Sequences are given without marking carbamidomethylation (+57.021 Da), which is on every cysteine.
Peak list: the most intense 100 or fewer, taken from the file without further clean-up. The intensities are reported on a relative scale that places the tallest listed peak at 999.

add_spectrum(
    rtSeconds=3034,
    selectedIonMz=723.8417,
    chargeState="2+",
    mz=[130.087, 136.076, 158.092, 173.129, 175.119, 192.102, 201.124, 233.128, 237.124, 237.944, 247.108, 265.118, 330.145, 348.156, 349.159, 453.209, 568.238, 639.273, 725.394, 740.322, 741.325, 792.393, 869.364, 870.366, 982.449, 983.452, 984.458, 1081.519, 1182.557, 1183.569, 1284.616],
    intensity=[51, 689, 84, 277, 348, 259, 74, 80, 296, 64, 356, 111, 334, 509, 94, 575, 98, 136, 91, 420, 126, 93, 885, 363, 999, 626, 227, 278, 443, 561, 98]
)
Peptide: YTTVLETADYDR
Est. probability: 99%
Not ruled out: none close
Molecular formula: C63H95N15O24
Share of listed intensity explained: 89%
From protein: Nebulin (Neb, A0A571BF58)
Matched peaks:
  136.076 imm(Y)
  158.092 y1-NH3
  173.129 internal TV-CO
  175.119 y1
  201.124 internal TV
  237.124 a2
  247.108 b2-H2O
  265.118 b2
  348.156 b3-H2O
  349.159 b3-H2O M+1
  453.209 y3
  568.238 y4
  639.273 y5
  740.322 y6
  741.325 y6 M+1
  869.364 y7
  870.366 y7 M+1
  982.449 y8
  983.452 y8 M+1
  984.458 y8 M+2
  1081.519 y9
  1182.557 y10
  1183.569 y10 M+1

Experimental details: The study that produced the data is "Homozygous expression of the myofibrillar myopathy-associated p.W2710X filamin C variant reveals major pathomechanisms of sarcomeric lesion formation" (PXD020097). In terms of species, the sample is from Mus musculus. Recorded for this sample: material: soleus muscle fiber sarcoplasm, laser-microdissected; extract: tryptic digest. Cleavage enzyme: trypsin. MS instrument: Q Exactive.